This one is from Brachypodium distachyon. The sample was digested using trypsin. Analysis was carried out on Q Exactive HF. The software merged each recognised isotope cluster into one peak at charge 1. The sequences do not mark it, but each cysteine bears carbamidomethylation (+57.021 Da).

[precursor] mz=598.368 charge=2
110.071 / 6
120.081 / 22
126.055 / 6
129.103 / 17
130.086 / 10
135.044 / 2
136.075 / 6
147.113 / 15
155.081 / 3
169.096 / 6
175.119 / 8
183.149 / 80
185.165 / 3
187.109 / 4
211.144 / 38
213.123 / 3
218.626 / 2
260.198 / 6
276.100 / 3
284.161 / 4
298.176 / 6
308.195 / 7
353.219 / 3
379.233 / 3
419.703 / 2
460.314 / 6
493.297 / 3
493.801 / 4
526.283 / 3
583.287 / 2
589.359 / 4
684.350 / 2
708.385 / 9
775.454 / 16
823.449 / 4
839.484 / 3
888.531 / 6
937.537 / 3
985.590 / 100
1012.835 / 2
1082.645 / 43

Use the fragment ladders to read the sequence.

The uncharged mass of the precursor at m/z 598.368 (2+) is 1194.721 Da.

The y series is read from the C-terminus and starts from water plus a proton (19.018):
y1 147.113: +128.095 = K
y2 260.198: +113.085 = L/I
y4 460.314: +200.116 = possibly L/I + S, or T + V (order not shown)
y5 589.359: +129.045 = E
y ion 775.454: +186.095 = possibly W, or S + V (order not shown)
y ion 888.531: +113.077 = L/I
y ion 985.590: +97.059 = P
y ion 1082.645: +97.055 = P
MH+ minus the last y ion: 113.08 = L/I

b ladder from the N-terminus, baseline proton = 1.007:
b2 211.144: +210.137 = possibly L/I + P (order not shown)
b3 308.195: +97.051 = P
b ion 823.449: +515.254 = a stretch of undetermined residues
End of the b ladder to MH+ - H2O: 354.27 = a stretch of undetermined residues

Between the cleavages of b 823.449 and y 460.314, by the precursor mass: 87.03 = S
Between the cleavages of b 823.449 and y 260.198, by the precursor mass: 113.09 = L/I

Putting the steps together: LPPL(186.095 Da)ESLLK. This is not a full sequence. Any L could be I.

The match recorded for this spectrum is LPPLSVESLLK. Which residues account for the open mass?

186.095 Da is SV, whose residues add up to 186.100.
The whole peptide comes to 1194.722 Da, against 1194.721 measured.

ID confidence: secure, 99%
Assignments:
ion	m/z
y1-H2O	129.103
y1-NH3	130.086
y1	147.113
SV-H2O internal	169.096
a2	183.149
SV internal	187.109
b2	211.144
y2	260.198
PLS internal	298.176
b3	308.195
y7-H2O++	379.233
y4	460.314
y9++	493.297
PLSVE internal	526.283
y5	589.359
y7	775.454
b8	823.449
y8	888.531
y9	985.590
y10	1082.645